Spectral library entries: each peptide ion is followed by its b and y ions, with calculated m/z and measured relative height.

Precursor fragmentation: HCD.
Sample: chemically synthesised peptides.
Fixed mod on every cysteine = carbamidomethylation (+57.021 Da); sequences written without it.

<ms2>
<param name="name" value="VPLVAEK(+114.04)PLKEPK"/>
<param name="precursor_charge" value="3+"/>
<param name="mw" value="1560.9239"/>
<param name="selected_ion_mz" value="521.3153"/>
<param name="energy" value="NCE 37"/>
<peak_mz>147.113 197.128 244.166 310.213 356.224 373.208 409.281 477.293 501.303 541.814 577.332 609.361 614.387 626.867 683.409 711.440 731.935 953.578 1082.620 1153.658 1252.726</peak_mz>
<int>14 20 100 27 5 8 2 21 15 10 54 3 7 57 28 93 7 15 10 21 4</int>
<annotation>"y1" "b2" "y2" "b3" "y6++" "y3" "b4" "y7++" "y4" "y8++" "y9++" "b6" "y5" "y10++" "y11++" "y6" "y12++" "y7" "y8" "y9" "y10"</annotation>
</ms2>

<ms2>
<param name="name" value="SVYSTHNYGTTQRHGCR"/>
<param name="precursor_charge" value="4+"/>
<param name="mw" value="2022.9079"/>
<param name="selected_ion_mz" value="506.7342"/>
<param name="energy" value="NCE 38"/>
<peak_mz>175.119 187.108 265.119 335.150 343.169 392.171 407.198 457.722 496.229 508.246 529.230 529.911 536.757 558.922 613.276 618.289 675.310 743.839 794.363 837.879</peak_mz>
<int>12 23 2 2 1 7 1 3 34 4 15 9 25 8 10 47 100 30 18 13</int>
<annotation>"y1" "b2" "y4++" "y2" "y5++" "y3" "y6++" "y7++" "y12+++" "y8++" "y4" "y13+++" "y9++" "y14+++" "y15+++" "y10++" "b6" "y12++" "y13++" "y14++"</annotation>
</ms2>

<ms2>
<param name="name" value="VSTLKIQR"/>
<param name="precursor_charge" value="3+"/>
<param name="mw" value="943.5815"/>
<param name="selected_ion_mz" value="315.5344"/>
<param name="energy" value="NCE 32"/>
<peak_mz>175.119 187.108 272.682 303.178 329.224 379.748 416.262 423.264 544.357 657.441 758.488</peak_mz>
<int>57 3 11 27 8 2 84 3 100 44 3</int>
<annotation>"y1" "b2" "y4++" "y2" "y5++" "y6++" "y3" "y7++" "y4" "y5" "y6"</annotation>
</ms2>